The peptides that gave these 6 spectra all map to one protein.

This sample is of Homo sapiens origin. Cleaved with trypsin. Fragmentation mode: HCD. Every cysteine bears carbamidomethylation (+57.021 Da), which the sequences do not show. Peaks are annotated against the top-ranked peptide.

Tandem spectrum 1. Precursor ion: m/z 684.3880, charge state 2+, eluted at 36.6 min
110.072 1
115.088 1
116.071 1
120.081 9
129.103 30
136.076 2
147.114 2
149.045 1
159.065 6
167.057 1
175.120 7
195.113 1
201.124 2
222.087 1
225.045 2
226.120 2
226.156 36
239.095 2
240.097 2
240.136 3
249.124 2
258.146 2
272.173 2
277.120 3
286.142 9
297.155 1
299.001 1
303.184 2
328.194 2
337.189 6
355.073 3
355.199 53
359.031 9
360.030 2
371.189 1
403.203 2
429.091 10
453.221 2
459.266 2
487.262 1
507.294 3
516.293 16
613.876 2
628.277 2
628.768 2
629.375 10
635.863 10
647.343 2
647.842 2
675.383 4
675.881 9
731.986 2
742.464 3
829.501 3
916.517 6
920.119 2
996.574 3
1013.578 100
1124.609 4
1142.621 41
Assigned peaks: y1 at 175.12, y4 at 459.27, y5 at 516.29, y6 at 629.38, y7 at 742.46, y8 at 829.50, y9 at 916.52, y10 at 1013.58, y10++ at 507.29, y11 at 1142.62, y12++ at 635.86, b2 at 226.16, b3 at 355.20, y11-H2O at 1124.61, b3-H2O at 337.19, parent-H2O++ at 675.38, parent-NH3++ at 675.88, internal SL at 201.12, internal KE-H2O at 240.14, internal KE at 258.15
Proposed sequence: PKEPSSLLGGVQR, 99%

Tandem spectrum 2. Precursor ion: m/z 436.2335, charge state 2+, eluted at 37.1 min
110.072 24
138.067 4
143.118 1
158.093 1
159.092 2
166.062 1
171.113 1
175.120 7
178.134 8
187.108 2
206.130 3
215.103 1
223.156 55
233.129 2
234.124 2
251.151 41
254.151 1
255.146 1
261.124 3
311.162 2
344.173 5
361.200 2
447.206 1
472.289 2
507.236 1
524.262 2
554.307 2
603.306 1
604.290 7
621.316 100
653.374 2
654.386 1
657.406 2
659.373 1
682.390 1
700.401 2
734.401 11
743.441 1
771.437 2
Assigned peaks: y1 at 175.12, y2 at 361.20, y3 at 524.26, y4 at 621.32, y4++ at 311.16, y5 at 734.40, b2 at 251.15, y1-NH3 at 158.09, y2-NH3 at 344.17, y3-NH3 at 507.24, y4-H2O at 603.31, y4-NH3 at 604.29, a2 at 223.16, internal PY-CO at 233.13, internal PY at 261.12, internal PYW at 447.21, immonium H at 110.07, immonium W at 159.09
Proposed sequence: HLPYWR, 99%

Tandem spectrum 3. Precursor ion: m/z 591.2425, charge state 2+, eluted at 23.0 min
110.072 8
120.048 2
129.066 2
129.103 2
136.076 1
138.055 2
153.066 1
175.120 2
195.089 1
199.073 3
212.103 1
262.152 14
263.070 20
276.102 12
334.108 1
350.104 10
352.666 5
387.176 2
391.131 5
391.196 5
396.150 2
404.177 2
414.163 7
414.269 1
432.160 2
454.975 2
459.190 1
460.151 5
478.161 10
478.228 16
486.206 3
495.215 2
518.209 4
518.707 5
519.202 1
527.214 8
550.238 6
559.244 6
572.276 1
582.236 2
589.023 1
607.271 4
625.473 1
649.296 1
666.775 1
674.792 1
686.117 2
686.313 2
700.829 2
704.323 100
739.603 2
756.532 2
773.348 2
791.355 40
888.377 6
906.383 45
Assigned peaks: y1 at 175.12, y2 at 262.15, y3 at 391.20, y4 at 478.23, y5 at 607.27, y6 at 704.32, y6++ at 352.67, y7 at 791.36, y8 at 906.38, y9++ at 527.21, b2 at 129.07, b3 at 276.10, b4 at 391.13, b5 at 478.16, y6-H2O at 686.31, y7-H2O at 773.35, y7-H2O++ at 387.18, y8-H2O at 888.38, y9-CH4SO++ at 495.22, y9-H2O++ at 518.21, b3-CH4SO at 212.10, b5-CH4SO at 414.16, b5-H2O at 460.15, parent-CH4SO++ at 559.24, parent-H2O++ at 582.24, internal M[+15.9949]D at 263.07, internal AM[+15.9949]D at 334.11, internal M[+15.9949]DS at 350.10, y9-H2O++ M+1 at 518.71
Proposed sequence: GAM[+15.9949]DSPESESR, 99%

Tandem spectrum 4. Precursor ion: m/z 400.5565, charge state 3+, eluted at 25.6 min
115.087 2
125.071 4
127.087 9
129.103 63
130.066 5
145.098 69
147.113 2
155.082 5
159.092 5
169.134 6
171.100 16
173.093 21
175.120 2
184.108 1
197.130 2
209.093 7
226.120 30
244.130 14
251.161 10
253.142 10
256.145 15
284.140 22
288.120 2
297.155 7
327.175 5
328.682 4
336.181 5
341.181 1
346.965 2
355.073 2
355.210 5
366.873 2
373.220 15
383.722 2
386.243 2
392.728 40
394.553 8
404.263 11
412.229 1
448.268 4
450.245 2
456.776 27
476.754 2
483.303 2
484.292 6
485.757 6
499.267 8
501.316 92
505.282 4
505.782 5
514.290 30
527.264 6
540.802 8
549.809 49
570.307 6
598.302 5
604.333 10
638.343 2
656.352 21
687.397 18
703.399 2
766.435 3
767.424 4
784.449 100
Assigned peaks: y1 at 147.11, y3 at 404.26, y4 at 501.32, y4++ at 251.16, y5 at 687.40, y6 at 784.45, y6++ at 392.73, y7++ at 456.78, y8++ at 514.29, y9++ at 549.81, y9+++ at 366.87, b2 at 173.09, b3 at 288.12, y1-H2O at 129.10, y4-H2O at 483.30, y4-NH3 at 484.29, y6-H2O at 766.44, y6-NH3 at 767.42, y6-H2O++ at 383.72, y8-H2O++ at 505.28, y9-H2O++ at 540.80, b2-H2O at 155.08, a2 at 145.10, parent-H2O+++ at 394.55, internal DK at 244.13, internal PW-CO at 256.15, internal PW at 284.14, internal DKP at 341.18, internal PTR at 355.21, internal DKPW at 527.26, internal PWPTR at 638.34, immonium W at 159.09
Proposed sequence: TADKPWPTRK, 99%

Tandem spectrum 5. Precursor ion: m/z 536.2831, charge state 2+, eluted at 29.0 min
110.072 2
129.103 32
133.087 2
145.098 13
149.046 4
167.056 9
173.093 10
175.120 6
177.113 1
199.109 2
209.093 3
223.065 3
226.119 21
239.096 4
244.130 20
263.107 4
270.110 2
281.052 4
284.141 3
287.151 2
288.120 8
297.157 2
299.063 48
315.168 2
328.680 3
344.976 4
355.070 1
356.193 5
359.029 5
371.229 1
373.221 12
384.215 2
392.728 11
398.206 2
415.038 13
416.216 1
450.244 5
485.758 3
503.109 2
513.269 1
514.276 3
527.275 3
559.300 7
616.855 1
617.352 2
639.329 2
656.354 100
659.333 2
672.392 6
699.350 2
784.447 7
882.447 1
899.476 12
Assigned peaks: y1 at 175.12, y3 at 373.22, y4 at 559.30, y5 at 656.35, y5++ at 328.68, y6 at 784.45, y6++ at 392.73, y7 at 899.48, y7++ at 450.24, y8++ at 485.76, b2 at 173.09, b3 at 288.12, b4 at 416.22, b5 at 513.27, b6 at 699.35, y3-NH3 at 356.19, y5-NH3 at 639.33, y6-NH3++ at 384.22, y7-NH3 at 882.45, b3-H2O at 270.11, b4-H2O at 398.21, a2 at 145.10, parent-H2O++ at 527.28, internal PT at 199.11, internal DK at 244.13, internal PW at 284.14, internal ADK at 315.17
Proposed sequence: TADKPWPTR, 99%

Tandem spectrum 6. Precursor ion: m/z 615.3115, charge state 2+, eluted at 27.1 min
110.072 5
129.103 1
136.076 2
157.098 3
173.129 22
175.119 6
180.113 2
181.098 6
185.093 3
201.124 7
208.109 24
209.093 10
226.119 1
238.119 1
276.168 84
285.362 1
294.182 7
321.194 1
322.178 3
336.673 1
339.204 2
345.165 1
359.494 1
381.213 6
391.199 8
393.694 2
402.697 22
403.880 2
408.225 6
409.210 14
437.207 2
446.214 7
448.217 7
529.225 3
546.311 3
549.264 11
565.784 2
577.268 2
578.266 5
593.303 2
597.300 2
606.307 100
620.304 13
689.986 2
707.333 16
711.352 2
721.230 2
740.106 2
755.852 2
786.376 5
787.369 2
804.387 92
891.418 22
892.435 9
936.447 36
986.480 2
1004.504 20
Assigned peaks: y1 at 175.12, y2 at 276.17, y3 at 391.20, y4 at 448.22, y5 at 549.26, y6 at 620.30, y7 at 707.33, y8 at 804.39, y8++ at 402.70, y9 at 891.42, y9++ at 446.21, y10 at 1004.50, b2 at 226.12, b3 at 339.20, y7-H2O++ at 345.17, y8-H2O at 786.38, y8-H2O++ at 393.69, y9-H2O++ at 437.21, b2-H2O at 208.11, b2-NH3 at 209.09, b3-H2O at 321.19, b3-NH3 at 322.18, b4-H2O at 408.23, b4-NH3 at 409.21, b10-H2O at 936.45, parent-H2O++ at 606.31, internal SP-CO at 157.10, internal LS-CO at 173.13, internal SP at 185.09, internal LS at 201.12, internal PSATGD at 529.23
Proposed sequence: QPLSPSATGDTR, 99%

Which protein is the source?
Protein KRBA1 (KRBA1, A5PL33).

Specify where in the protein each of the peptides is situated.
GAMDSPESESR (81-91), TADKPWPTR (157-165), TADKPWPTRK (157-166), QPLSPSATGDTR (352-363), HLPYWR (871-876), PKEPSSLLGGVQR (999-1011).

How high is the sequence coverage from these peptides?
Coverage by residue: 52 of 1030 (5%).